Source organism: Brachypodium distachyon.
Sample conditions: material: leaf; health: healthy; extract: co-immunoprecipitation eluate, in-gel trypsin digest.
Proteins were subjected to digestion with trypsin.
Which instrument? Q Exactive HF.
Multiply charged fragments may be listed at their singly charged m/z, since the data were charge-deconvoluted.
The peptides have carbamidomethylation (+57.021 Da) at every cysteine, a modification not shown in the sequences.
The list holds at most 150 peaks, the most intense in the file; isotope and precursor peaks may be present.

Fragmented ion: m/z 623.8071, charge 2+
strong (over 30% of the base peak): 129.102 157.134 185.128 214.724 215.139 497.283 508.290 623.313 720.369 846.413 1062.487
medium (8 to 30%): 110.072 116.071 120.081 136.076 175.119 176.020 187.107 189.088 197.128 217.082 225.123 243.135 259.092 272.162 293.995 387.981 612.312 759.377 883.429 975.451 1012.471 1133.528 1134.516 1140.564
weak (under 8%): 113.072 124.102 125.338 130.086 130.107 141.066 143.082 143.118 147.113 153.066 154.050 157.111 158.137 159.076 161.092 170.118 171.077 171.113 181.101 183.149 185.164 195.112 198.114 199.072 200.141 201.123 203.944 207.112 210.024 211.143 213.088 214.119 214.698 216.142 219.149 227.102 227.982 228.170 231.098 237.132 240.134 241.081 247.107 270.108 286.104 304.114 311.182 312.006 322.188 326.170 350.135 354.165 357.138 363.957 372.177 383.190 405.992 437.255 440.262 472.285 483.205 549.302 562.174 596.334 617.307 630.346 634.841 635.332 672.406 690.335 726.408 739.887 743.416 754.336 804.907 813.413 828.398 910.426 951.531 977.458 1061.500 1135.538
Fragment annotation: 120.081 immonium F; 157.134 a2; 158.137 a2 13C; 185.128 b2; 187.107 y2; 270.108 int(DGP); 272.162 b3; 286.104 int(SES-18); 304.114 int(SES); 311.182 int(GPR); 350.135 int(SFD); 383.190 b4-18; 440.262 y4; 497.283 y5; 612.312 y6; 759.377 y7; 828.398 y8-18; 846.413 y8; 975.451 y9; 1062.487 y10; 1133.528 y11
Possible sequences:
1) IASESFDGPRPA | 0.99
Formula: C54H83N15O19; Monoisotopic mass: 1245.5990 Da; Intensity explained: 36%; Bonds covered: 9 of 11; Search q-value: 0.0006; Precursor neutral mass: 1245.600 Da; Peptide ends: one end was not made by the enzyme